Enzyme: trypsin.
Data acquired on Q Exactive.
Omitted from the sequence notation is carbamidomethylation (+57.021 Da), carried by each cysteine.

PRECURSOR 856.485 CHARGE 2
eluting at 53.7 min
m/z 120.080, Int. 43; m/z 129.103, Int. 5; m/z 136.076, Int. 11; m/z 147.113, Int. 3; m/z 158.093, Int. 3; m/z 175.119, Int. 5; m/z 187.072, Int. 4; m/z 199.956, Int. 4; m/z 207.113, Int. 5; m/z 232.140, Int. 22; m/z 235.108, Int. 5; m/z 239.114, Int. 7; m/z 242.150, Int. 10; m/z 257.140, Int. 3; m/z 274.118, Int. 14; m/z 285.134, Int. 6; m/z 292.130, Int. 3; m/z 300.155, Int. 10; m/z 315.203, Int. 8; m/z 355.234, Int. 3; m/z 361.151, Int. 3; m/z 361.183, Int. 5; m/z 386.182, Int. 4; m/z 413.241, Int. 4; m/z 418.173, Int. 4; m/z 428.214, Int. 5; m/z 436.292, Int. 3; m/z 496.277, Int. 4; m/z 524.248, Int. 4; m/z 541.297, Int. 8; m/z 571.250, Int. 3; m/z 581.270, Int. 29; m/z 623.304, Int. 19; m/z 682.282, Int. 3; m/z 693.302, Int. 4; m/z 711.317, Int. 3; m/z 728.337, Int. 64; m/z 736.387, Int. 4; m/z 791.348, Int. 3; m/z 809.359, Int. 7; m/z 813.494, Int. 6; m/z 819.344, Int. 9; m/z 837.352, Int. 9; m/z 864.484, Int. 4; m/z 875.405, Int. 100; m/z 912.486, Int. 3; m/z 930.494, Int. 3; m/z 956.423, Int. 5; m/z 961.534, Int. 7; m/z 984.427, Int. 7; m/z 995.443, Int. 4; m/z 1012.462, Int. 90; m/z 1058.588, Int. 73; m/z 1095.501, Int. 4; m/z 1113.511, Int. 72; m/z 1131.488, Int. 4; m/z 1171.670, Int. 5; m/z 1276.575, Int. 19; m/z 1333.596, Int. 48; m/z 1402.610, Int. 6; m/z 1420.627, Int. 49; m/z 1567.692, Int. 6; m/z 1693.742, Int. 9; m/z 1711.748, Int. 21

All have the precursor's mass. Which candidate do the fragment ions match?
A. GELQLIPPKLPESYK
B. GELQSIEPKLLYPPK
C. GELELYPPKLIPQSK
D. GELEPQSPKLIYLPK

A (GELQLIPPKLPESYK). b and y ions with a match: 11 for A, 4 for B, 3 for C and 3 for D.

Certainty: 0.99
Matched peaks:
129.103: y1-H2O
136.076: imm(Y)
147.113: y1
187.072: b2
300.155: b3
428.214: b4
541.297: b5
623.304: y5
736.387: y6
864.484: y7
961.534: y8
1058.588: y9
1171.670: y10
Probably mixed in: GSFSGYTHFFGYEGR (2+), giving y1 175.119, y2 232.140, b3 292.130, y3 361.183, y4 524.248, y5 581.270, y6 728.337, b8 837.352, y7 875.405, b9 984.427, y8 1012.462, y9 1113.511, b10 1131.488, y10 1276.575, y11 1333.596, y12 1420.627, y13 1567.692